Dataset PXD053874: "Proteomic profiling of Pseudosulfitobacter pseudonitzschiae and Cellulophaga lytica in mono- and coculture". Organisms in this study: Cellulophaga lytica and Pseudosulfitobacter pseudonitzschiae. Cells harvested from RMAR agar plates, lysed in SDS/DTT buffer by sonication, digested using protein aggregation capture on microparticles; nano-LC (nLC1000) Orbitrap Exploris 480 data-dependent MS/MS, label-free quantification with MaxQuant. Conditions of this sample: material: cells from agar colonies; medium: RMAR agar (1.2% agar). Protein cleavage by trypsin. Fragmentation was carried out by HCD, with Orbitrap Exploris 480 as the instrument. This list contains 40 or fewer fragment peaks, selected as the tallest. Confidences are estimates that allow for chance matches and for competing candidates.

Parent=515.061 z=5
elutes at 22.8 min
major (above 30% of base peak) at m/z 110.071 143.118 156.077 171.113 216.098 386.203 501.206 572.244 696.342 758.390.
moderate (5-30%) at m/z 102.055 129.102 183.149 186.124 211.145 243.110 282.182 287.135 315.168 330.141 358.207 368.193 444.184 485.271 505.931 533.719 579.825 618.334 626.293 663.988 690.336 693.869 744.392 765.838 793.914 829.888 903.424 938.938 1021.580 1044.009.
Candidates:
#1 VATNVPLAFKIDHVHNNEAGNSSH (confidence 99%)
PTMs: none
Formula: C111H171N35O36
Monoisotopic mass: 2570.2626 Da
Bonds covered: 15 of 23
Protein: Copper-binding protein MbnP-like domain-containing protein (Celly_0910, F0RDJ4)
Protein positions: 253-276
Residues the ladder does not order: V1-A2, T3-N4, I11-V14, H15-E18
Marked peaks: imm. E = 102.055; imm. H = 110.071; a2 = 143.118; y1 = 156.077; b2 = 171.113; int. PL-CO = 183.149; int. PL = 211.145; int. TN = 216.098; y2 = 243.110; int. PLA = 282.182; int. ATN = 287.135; int. TNV = 315.168; y3 = 330.141; a4 = 358.207; b4-H2O = 368.193; b4 = 386.203; y4 = 444.184; b5 = 485.271; y5 = 501.206; y10++ = 533.719; y6 = 572.244; y17+++ = 626.293; y18+++ = 663.988; y19+++ = 696.342; y14++ = 765.838; y15++ = 829.888; y16++ = 903.424; y17++ = 938.938; y19++ = 1044.009